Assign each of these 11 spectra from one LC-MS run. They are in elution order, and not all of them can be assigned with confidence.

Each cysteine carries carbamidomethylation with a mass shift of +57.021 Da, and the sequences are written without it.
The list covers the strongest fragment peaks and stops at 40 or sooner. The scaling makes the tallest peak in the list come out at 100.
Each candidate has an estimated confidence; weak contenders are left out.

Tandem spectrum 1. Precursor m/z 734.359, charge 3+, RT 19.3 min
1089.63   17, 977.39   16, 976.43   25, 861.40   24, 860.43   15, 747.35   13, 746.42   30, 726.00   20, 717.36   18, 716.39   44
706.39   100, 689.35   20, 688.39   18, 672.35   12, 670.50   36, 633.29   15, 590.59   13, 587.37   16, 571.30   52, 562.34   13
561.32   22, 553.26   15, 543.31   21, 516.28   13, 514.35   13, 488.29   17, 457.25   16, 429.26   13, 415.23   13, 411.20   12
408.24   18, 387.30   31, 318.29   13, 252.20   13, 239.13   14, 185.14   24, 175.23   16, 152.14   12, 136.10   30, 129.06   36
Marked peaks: y1 175.23, y2++ 152.14, y6 561.32, y7 689.35, y8 746.42, y9 861.40, y10 976.43, y11 1089.63, y4-H2O 429.26, y6-H2O 543.31, y7-NH3 672.35, imm. Y 136.10, y8 13C 747.35, y10 13C 977.39
Putative peptide: ELQHVDKYVLDN(deam)GQGGSGQR 80%
Precursor neutral mass: 2200.055 Da

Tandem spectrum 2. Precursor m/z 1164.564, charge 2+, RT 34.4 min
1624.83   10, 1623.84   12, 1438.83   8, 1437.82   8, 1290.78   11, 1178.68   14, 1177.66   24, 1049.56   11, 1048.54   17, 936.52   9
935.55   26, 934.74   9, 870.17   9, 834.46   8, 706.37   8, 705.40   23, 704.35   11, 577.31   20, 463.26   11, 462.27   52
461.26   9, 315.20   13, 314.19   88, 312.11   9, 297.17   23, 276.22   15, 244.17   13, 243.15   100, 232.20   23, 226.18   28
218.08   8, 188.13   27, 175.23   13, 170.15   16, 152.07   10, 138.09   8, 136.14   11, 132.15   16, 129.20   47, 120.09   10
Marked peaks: y1 175.23, y2 232.20, y4 462.27, y5 577.31, y6 705.40, y7 834.46, y8 935.55, y9 1048.54, y10 1177.66, y11 1290.78, y12 1437.82, y14 1623.84, y15++ 870.17, b2 243.15, b3 314.19, b4 461.26, b6 704.35, b2-NH3 226.18, b3-NH3 297.17, imm. F 120.09, y4 13C 463.26, y6 13C 706.37, y8 13C 936.52, y9 13C 1049.56, y10 13C 1178.68, y12 13C 1438.83, y14 13C 1624.83
Putative peptide: NQAFKN(deam)GEFIEITEKDTEGR selected as M+1 90%
Intensity explained: 74%; Protein match: Alkyl hydroperoxide reductase C (ahpC, P0AE10); Precursor neutral mass: 2327.113 Da (M+1 peak)

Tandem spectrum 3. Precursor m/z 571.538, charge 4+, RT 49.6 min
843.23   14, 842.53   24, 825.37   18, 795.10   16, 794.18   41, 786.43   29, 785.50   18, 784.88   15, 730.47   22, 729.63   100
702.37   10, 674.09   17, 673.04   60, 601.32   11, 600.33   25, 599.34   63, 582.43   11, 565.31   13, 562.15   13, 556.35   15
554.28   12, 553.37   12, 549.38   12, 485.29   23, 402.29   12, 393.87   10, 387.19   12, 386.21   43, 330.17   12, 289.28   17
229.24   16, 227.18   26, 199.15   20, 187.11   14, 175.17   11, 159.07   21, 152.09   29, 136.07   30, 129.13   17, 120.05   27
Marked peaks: y1 175.17, y3 289.28, y4 402.29, y5 549.38, y11++ 673.04, y14++ 842.53, y14+++ 562.15, b2++ 136.07, b3 386.21, b4 485.29, b5 599.34, a1 129.13, y12++ or b12++ 729.63, b13-H2O++ or y13-H2O++ 784.88, y13++ or b13++ 794.18, b7 or y7 825.37, imm. F 120.05, b3 13C 387.19, b5 13C 600.33
Putative peptide: RNDVNPEITDRFEFFIGGR selected as M+1 85%
Intensity explained: 62%; Precursor neutral mass: 2282.123 Da (M+1 peak)

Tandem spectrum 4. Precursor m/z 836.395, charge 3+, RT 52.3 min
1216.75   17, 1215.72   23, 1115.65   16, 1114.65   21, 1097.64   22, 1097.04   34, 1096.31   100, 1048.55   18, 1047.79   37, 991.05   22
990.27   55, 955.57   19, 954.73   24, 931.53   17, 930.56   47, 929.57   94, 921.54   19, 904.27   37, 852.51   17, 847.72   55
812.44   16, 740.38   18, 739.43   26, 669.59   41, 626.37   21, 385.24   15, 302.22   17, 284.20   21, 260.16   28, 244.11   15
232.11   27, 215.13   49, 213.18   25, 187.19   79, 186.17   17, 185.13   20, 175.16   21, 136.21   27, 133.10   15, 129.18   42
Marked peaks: y1 175.16, y8 921.54, y11++ 669.59, y15++ 847.72, y16++ 904.27, y17++ 954.73, y18++ 990.27, y19++ 1047.79, y20++ 1096.31, b2 215.13, a2 187.19, a4 385.24
Putative peptide: DVTPDATLAVADREMPGFGEQMR selected as M+1 55%; DVTPDATLAVADREMPGFGEQ(deam)MR 20%
Precursor neutral mass: 2506.163 Da (M+1 peak)

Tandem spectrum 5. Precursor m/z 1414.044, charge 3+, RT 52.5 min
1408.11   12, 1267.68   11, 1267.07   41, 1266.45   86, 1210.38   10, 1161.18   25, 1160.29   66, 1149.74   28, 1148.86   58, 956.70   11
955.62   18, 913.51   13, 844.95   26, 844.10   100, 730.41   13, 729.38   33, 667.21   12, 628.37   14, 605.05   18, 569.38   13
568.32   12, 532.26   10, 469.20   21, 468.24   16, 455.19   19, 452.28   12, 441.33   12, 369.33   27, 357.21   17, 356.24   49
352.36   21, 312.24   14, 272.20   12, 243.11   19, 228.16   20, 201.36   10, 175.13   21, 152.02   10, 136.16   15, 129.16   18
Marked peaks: y1 175.13, y2 272.20, y3 369.33, y4 468.24, y7 729.38, y9 955.62, y11++ 605.05, y15++ 844.10, y21++ 1160.29, y23++ 1266.45, y31+++ 1148.86, b2 228.16, b3 356.24, b4 469.20, b5 568.32, b6 667.21, y3-NH3 352.36, b4-NH3 452.28, a4 441.33, prec-H2O+++ 1408.11, imm. Y 136.16, b3 13C 357.21, y7 13C 730.41, y9 13C 956.70
Putative peptide: INQLVVEPTLQTTRDPDIYAIGDCASCPRPEGGFVPPR selected as M+1 90%
Intensity explained: 71%; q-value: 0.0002; Protein match: Type II NADH:quinone oxidoreductase (ndh, P00393); Precursor neutral mass: 4239.110 Da (M+1 peak)

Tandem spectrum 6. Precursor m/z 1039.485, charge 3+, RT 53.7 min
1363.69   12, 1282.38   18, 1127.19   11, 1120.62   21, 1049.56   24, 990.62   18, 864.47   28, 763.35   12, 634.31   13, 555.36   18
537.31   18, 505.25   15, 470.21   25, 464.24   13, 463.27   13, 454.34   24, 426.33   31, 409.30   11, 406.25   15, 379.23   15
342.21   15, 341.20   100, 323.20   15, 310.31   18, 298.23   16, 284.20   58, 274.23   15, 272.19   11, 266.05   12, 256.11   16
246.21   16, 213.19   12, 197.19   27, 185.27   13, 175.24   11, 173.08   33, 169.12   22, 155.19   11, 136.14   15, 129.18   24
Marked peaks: y1 175.24, y2 246.21, y3 406.25, y4 505.25, y5 634.31, y6 763.35, y7 864.47, y9 1049.56, y10 1120.62, y12 1363.69, y18++ 990.62, b2 284.20, b3 341.20, b4 454.34, b5 555.36, b3-H2O 323.20, b5-H2O 537.31, a2 256.11, a4 426.33, y20++ or b21++ 1127.19
Putative peptide: (+26)-EQGLTPVLCIGETEAENEAGKTEEVCAR 90%
Intensity explained: 58%; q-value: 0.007; Protein match: Triosephosphate isomerase (tpiA, P0A860); Precursor neutral mass: 3115.433 Da

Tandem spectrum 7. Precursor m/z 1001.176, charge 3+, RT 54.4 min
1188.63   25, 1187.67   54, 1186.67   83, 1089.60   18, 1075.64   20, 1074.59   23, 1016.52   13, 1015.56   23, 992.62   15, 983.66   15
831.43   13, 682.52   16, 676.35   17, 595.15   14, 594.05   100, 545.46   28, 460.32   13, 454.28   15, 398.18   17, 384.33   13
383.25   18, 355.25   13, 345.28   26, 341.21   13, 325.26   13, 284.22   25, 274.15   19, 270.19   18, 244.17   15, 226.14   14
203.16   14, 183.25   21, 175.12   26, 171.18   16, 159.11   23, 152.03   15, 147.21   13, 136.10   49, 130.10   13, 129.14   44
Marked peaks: y1 175.12, y9 992.62, y10 1089.60, y10++ 545.46, y11 1186.67, y11++ 594.05, b6++ 345.28, b8 831.43, b11 1074.59, y4-H2O 460.32, y6-NH3 676.35, imm. W 159.11, y11 13C 1187.67
Putative peptide: KGLFWGAAEGGPIETGEIPPGNQNTVGFR selected as M+2 90%
Intensity explained: 46%; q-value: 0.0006; Protein match: Uncharacterized oxidoreductase YdhV (ydhV, P76192); Precursor neutral mass: 3000.506 Da (M+2 peak)

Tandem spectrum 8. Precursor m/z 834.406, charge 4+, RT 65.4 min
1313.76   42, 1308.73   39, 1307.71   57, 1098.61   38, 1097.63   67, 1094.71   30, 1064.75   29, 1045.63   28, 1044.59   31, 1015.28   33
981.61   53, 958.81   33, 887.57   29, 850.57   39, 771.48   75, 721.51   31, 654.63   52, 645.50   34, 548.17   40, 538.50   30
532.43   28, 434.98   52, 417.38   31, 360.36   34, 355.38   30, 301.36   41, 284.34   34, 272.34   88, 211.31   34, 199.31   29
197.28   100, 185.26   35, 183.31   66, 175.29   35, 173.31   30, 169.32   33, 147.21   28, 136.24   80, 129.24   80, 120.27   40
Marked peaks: y1 175.29, y2 272.34, y9 1044.59, b6++ 355.38, b12 1307.71, b12++ 654.63, imm. F 120.27, imm. Y 136.24, b12 13C 1308.73
Putative peptide: VKPIRDEDGLAIDFEIEGEYPQFGNNDPR selected as M+1 20%; VKPIR(cit)DEDGLAIDFEIEGEYPQFGNNDPR 10%
The 1 Da shift has two readings: isotope or deamidation.
Precursor neutral mass: 3333.595 Da (M+1 peak)

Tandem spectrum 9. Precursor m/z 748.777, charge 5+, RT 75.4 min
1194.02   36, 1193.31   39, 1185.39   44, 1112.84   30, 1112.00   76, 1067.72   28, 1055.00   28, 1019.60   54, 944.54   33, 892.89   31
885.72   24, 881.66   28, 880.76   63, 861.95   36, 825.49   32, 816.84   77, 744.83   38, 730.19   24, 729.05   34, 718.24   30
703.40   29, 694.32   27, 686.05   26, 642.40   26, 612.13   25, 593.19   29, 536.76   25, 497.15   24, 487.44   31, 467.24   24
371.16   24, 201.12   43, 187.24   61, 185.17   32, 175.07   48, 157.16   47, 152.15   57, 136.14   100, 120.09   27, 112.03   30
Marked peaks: y1 175.07, y2++ 152.15, y4 487.44, y14++ 880.76, y16++ 1019.60, y18++ 1112.00, y19++ 1194.02, b9 944.54, y1-H2O 157.16, a2 187.24, y17++ or b19++ 1055.00, imm. Y 136.14
Putative peptide: TLATELADELLAIYNAN(deam)YQSEYRVEHEDIAKR 30%; TLATELADELLAIYNANYQSEYR(cit)VEHEDIAKR 20%; TLATELADELLAIYNANYQ(deam)SEYRVEHEDIAKR 20%
The peaks do not settle the modification site.
Precursor neutral mass: 3738.849 Da

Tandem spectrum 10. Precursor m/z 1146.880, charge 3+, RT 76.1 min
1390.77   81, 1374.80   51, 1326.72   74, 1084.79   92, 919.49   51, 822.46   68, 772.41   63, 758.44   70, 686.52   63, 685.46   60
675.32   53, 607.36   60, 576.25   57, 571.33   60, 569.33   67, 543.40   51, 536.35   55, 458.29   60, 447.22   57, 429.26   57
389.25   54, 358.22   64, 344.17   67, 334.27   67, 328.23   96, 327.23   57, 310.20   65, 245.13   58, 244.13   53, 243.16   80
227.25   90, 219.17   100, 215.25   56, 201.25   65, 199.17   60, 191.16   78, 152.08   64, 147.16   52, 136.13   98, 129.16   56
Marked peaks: y1 147.16, y3 389.25, y4 536.35, y5 607.36, y7 822.46, y12 1390.77, b2 219.17, b4 447.22, b5 576.25, b6 675.32, b8 919.49, y1-H2O 129.16, b4-H2O 429.26, b7-H2O 772.41, a2 191.16
Putative peptide: AFLDEVDQ(deam)LSQQNISMDLPETLQSQAM(ox)LEK 50%; AFLDEVDQLSQQN(deam)ISMDLPETLQSQAM(ox)LEK 20%; AFLDEVDQLSQQ(deam)NISMDLPETLQSQAM(ox)LEK 5%; AFLDEVDQLSQ(deam)QNISMDLPETLQSQAM(ox)LEK 5%
The peaks do not settle the modification site.
Precursor neutral mass: 3437.618 Da

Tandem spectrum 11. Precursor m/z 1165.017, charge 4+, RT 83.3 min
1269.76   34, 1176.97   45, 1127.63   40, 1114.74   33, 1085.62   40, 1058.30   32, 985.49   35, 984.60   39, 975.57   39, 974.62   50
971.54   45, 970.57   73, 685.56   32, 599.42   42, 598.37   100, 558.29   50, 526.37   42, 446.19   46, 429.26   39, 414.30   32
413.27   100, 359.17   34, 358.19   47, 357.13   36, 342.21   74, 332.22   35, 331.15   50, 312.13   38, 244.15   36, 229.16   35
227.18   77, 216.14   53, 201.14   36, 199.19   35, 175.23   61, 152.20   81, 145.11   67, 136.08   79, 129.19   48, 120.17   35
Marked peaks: y1 175.23, y4 598.37, y7 970.57, y8 1085.62, y16++ 984.60, y17++ 1058.30, b2 145.11, b3 216.14, b4 331.15, b5 446.19, imm. F 120.17, imm. Y 136.08, y4 13C 599.42, y7 13C 971.54
Putative peptide: SGADDPEMAEIAEECKQECYDLFVQAAQQEKDWADYLFR selected as M+1 85%
Intensity explained: 39%; Protein match: Ribonucleoside-diphosphate reductase 1 subunit beta (nrdB, P69925); Precursor neutral mass: 4656.039 Da (M+1 peak)

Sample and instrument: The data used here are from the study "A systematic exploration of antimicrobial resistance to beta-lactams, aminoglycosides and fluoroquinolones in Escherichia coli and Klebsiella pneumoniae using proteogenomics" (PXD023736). The specimen is from Escherichia coli. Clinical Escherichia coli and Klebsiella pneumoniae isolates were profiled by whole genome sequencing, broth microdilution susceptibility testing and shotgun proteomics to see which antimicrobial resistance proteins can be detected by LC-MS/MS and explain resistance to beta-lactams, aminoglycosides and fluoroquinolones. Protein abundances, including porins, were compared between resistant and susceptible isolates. Sample details: material: cell pellet; medium: Mueller-Hinton II broth; time: overnight culture. The peptides come from proteins digested with trypsin. Instrument and fragmentation method: Orbitrap Fusion Lumos, HCD. Fragments were measured at unit resolution, so match them within 0.5 m/z.